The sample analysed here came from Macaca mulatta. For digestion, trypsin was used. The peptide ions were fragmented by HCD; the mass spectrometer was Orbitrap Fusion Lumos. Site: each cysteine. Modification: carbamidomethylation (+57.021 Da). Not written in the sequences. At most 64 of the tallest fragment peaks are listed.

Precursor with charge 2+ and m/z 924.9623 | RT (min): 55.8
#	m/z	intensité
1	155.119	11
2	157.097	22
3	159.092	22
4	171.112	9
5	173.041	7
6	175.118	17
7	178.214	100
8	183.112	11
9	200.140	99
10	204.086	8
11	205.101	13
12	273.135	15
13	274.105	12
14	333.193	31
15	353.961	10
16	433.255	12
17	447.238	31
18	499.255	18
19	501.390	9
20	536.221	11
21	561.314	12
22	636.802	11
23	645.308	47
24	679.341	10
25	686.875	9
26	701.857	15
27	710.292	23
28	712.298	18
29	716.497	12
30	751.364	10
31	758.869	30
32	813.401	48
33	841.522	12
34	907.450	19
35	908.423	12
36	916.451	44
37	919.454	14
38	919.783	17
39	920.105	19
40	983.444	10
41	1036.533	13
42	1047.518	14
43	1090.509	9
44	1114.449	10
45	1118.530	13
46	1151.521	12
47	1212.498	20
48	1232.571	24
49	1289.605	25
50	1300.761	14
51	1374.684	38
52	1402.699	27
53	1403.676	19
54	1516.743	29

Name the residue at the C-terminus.
K, that is, lysine.

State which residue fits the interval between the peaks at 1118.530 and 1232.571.
Delta = 114.041; match: asparagine (N) (residue mass 114.043).

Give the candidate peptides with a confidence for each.
1. YLRGAHDSFANGINWK	almost certain

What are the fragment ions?
immonium W 159.092, y2 333.193, b3 433.255, y3 447.238, b5 561.314, b12-NH3 2+ 636.802, b12 2+ 645.308, b13 2+ 701.857, b14 2+ 758.869, b7 813.401, prec-NH3 2+ 916.451, y9 1036.533, b9 1047.518, b10 1118.530, b11 1232.571, b12 1289.605, b13 1402.699, b14 1516.743

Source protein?
Ficolin 2 (LOC100427524, A0A5F8AQE9), residues 303 to 318.

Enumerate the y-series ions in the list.
y2, y3 and y9.

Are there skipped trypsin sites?
Uncut after R3; total 1.